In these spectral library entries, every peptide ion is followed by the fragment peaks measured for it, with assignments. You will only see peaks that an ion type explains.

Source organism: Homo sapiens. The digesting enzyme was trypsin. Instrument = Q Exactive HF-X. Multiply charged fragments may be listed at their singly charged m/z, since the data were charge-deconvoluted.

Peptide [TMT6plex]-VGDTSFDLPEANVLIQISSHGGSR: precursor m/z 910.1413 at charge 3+
101.0712 5 imm(Q)
110.0715 21 imm(H)
120.0811 31 imm(F)
175.1195 15 y1
183.1497 4 internal-LP-CO
186.0877 4 internal-AN
186.1242 4 internal-NV-CO
199.1083 15 internal-PE-CO
211.1447 4 internal-LP
214.1190 4 internal-NV
227.1033 40 internal-PE
230.1709 62 intact tag
242.1505 5 internal-IQ
263.1042 8 internal-FD
285.1563 5 internal-ANV
298.1407 25 internal-PEA
301.2445 4 a1
329.2396 8 b1
376.1949 9 y4
412.1839 28 internal-PEAN
501.2879 18 b3
511.2527 8 internal-PEANV
513.2545 6 y5
600.2864 6 y6
602.3358 7 b4
671.3580 6 b5-H2O
687.3189 22 y7
689.3681 15 b5
800.4031 19 y8
818.4283 4 b6-H2O
836.4380 6 b6
928.4624 28 y9
951.4652 100 b7
1036.5532 4 a8
1041.5457 34 y10
1064.5497 77 b8
1154.6307 30 y11
1253.6960 6 y12
1290.6418 4 b10
1361.6838 4 b11
1367.7401 6 y13
1475.7188 4 b12
1574.7943 7 b13
1664.8770 6 y16
Certainty: 99%

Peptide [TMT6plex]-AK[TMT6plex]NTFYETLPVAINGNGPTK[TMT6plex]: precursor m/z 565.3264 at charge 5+
102.0551 5 imm(E)
120.0810 17 imm(F)
136.0760 27 imm(Y)
230.1707 81 intact tag
268.1663 42 internal-PVA
376.2765 46 y1
381.2503 6 internal-LPVA
477.3243 31 y2
574.3776 39 y3
613.3885 4 y4-H2O
631.3988 16 y4
772.5104 5 b3
785.4396 5 y6-NH3
802.4647 8 y6
845.5621 12 a4
873.5573 46 b4
899.4813 7 y7-NH3
916.5074 8 y7
992.6309 43 a5
1020.6261 94 b5
1155.6954 22 a6
1183.6902 63 b6
1284.7386 22 a7
1312.7332 100 b7
1385.7858 16 a8
1395.7704 74 b8-H2O
1413.7809 70 b8
1508.8553 10 b9-H2O
1526.8655 9 b9
Certainty: 99%